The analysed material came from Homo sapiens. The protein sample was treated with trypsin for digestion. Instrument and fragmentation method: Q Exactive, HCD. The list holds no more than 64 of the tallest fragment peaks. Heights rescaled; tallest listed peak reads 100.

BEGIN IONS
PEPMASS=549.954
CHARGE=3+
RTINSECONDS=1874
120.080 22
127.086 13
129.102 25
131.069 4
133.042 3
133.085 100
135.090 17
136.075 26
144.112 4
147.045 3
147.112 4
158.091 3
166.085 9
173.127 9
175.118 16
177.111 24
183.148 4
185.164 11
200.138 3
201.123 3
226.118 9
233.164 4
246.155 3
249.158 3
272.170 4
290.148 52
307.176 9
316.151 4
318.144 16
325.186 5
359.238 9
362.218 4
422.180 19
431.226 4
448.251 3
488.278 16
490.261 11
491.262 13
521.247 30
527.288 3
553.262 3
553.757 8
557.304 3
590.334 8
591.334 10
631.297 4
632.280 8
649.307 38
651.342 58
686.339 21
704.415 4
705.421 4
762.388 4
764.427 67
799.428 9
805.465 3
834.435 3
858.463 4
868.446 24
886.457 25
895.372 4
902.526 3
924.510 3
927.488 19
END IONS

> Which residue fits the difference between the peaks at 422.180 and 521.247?
Gap of 99.067 observed, consistent with residue mass 99.068 for valine (V).

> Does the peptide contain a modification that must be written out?
Yes, modified as follows: carbamidomethylation on C13.

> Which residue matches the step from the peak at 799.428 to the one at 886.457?
Between the peaks lies a gap of 87.029, matching serine (S), for which the residue mass is 87.032.

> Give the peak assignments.
133.042,imm C(cam)
158.091,y1-NH3+
173.127,a2+
175.118,y1+
201.123,b2+
316.151,y5-H2O++
422.180,y3+
521.247,y4+
557.304,b5+
631.297,y5-H2O+
632.280,y5-NH3+
649.307,y5+
686.339,b6+
762.388,y6+
799.428,b7+
858.463,a8+
868.446,b8-H2O+
886.457,b8+

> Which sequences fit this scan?
SLRAEELSIQVSC(+57.02)R
Reliability: near certain, 99%

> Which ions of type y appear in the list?
y1, y3, y4, y5 and y6.